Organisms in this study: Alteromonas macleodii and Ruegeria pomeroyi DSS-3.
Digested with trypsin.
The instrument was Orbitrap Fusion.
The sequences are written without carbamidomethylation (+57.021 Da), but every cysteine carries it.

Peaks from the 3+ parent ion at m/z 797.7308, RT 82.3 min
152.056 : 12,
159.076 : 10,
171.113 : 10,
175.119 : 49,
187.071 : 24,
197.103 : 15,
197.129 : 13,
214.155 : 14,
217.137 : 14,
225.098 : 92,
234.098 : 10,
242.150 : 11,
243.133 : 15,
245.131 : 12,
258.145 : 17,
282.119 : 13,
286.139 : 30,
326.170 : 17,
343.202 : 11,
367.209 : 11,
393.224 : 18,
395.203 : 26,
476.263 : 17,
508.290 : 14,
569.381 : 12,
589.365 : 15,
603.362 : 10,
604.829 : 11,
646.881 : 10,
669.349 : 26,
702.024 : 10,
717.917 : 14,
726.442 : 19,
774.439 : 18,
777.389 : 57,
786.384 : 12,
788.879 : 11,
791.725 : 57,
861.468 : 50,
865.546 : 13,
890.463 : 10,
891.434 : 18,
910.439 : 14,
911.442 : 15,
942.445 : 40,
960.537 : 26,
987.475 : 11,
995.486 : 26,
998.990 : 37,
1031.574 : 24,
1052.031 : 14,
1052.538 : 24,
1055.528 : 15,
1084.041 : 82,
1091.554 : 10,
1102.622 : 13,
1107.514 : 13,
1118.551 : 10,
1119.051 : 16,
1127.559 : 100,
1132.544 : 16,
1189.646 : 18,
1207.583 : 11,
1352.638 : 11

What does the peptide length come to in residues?
20 residues long.

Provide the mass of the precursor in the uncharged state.
From (m/z − 1.00728) × 3 we get 2390.171 Da.

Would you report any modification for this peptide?
No modifications to list.

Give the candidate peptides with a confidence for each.
HSGLISQDSEERYYPLNNIR - 99%

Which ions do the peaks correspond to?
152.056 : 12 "none",
159.076 : 10 "none",
171.113 : 10 "internal GL",
175.119 : 49 "y1",
187.071 : 24 "none",
197.103 : 15 "a2",
197.129 : 13 "none",
214.155 : 14 "none",
217.137 : 14 "none",
225.098 : 92 "b2",
234.098 : 10 "none",
242.150 : 11 "none",
243.133 : 15 "none",
245.131 : 12 "none",
258.145 : 17 "internal SGL",
282.119 : 13 "b3",
286.139 : 30 "none",
326.170 : 17 "none",
343.202 : 11 "none",
367.209 : 11 "a4",
393.224 : 18 "none",
395.203 : 26 "b4",
476.263 : 17 "none",
508.290 : 14 "b5",
569.381 : 12 "none",
589.365 : 15 "none",
603.362 : 10 "none",
604.829 : 11 "y9^2",
646.881 : 10 "none",
669.349 : 26 "y10^2",
702.024 : 10 "none",
717.917 : 14 "none",
726.442 : 19 "none",
774.439 : 18 "none",
777.389 : 57 "y12^2",
786.384 : 12 "none",
788.879 : 11 "none",
791.725 : 57 "precursor-H2O^3",
861.468 : 50 "none",
865.546 : 13 "none",
890.463 : 10 "none",
891.434 : 18 "none",
910.439 : 14 "none",
911.442 : 15 "none",
942.445 : 40 "y15^2",
960.537 : 26 "none",
987.475 : 11 "none",
995.486 : 26 "none",
998.990 : 37 "y16^2",
1031.574 : 24 "none",
1052.031 : 14 "none",
1052.538 : 24 "none",
1055.528 : 15 "y17^2",
1084.041 : 82 "y18^2",
1091.554 : 10 "none",
1102.622 : 13 "none",
1107.514 : 13 "none",
1118.551 : 10 "y19-H2O^2",
1119.051 : 16 "y19-NH3^2",
1127.559 : 100 "y19^2",
1132.544 : 16 "none",
1189.646 : 18 "none",
1207.583 : 11 "none",
1352.638 : 11 "none"

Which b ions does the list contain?
b2, b3, b4 and b5.